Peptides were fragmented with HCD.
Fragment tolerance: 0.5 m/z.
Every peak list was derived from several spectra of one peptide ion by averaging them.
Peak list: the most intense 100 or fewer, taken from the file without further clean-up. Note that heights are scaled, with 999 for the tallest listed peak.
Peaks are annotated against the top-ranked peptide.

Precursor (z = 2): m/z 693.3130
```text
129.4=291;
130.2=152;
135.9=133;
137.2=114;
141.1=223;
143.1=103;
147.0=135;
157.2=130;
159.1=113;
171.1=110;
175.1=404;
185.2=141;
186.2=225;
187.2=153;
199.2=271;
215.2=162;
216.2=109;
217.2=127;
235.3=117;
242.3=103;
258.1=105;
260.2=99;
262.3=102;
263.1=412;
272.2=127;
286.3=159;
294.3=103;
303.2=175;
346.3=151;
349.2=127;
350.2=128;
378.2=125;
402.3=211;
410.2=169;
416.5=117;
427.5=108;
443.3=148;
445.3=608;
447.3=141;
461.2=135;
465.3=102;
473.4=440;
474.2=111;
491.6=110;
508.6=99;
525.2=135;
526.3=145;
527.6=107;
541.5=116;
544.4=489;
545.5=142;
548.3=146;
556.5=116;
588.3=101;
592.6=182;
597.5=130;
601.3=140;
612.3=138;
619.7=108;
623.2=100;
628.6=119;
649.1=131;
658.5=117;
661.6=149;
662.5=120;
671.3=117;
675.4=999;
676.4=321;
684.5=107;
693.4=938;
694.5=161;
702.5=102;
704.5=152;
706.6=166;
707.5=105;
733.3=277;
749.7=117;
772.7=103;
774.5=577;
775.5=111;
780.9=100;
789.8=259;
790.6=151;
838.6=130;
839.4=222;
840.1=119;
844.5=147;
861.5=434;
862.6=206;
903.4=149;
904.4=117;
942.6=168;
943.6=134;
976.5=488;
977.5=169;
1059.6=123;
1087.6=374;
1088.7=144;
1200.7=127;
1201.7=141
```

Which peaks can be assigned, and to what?
175.1 = y1 | 303.2 = y2 | 402.3 = y3 | 473.4 = y4 | 544.4 = y5 | 675.4 = y6 | 774.5 = y7 | 861.5 = y8 | 976.5 = y9 | 263.1 = b2 | 410.2 = b3 | 525.2 = b4 | 612.3 = b5 | 157.2 = y1-H2O | 526.3 = y5-H2O | 684.5 = prec-H2O(2+) | 474.2 = y4 isotope | 545.5 = y5 isotope | 676.4 = y6 isotope | 775.5 = y7 isotope | 862.6 = y8 isotope | 977.5 = y9 isotope

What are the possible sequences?
  FDM[Oxidation]DSVMAAVQR | confident